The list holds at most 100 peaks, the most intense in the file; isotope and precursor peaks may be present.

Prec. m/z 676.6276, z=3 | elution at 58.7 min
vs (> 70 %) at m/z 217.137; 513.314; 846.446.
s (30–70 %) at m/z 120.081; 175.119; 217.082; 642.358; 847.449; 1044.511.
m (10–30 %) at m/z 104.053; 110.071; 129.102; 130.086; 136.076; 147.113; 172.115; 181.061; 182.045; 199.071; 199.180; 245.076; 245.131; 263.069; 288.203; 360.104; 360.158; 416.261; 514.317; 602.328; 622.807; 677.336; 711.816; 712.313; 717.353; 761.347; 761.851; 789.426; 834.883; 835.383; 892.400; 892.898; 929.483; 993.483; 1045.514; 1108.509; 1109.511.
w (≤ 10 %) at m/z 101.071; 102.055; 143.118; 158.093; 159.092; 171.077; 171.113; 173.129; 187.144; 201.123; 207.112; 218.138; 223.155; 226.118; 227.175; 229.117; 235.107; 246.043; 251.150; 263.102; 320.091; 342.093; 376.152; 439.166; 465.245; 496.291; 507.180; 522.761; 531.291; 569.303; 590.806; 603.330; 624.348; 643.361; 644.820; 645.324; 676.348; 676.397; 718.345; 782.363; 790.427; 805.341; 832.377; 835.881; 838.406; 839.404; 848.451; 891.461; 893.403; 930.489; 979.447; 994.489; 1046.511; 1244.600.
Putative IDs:
- DEDFVGRDDFDDADQLR | 0.99
Modifications: none
Precursor error: +5.2 ppm
Matched intensity: 26%
Cleavages seen: 12 of 16
Taxon: Homo sapiens
Stretches of unproven order: D1-E2, G6-D9
Peaks accounted for: imm. Q 101.071; imm. E 102.055; imm. F 120.081; y1-NH3 158.093; y1 175.119; a2 217.082; b2 245.076; y2 288.203; b3-H2O 342.093; b3 360.104; y3 416.261; y4 531.291; y5 602.328; y5+i 603.330; y12^2 711.816; y12^2+i 712.313; y6 717.353; y13^2 761.347; y13^2+i 761.851; y7 832.377; y14^2 834.883; y14^2+i 835.383; y14^2+2i 835.881; y15^2 892.400; y15^2+i 892.898; y15^2+2i 893.403; y8 979.447

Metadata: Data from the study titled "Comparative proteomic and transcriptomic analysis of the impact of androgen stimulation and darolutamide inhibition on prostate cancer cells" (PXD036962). Derived from Homo sapiens. Sample conditions: strain: VCaP; material: prostate cancer cell line. Enzyme used for proteolysis: trypsin. Spectra were acquired by HCD fragmentation; the instrument was Q Exactive Plus.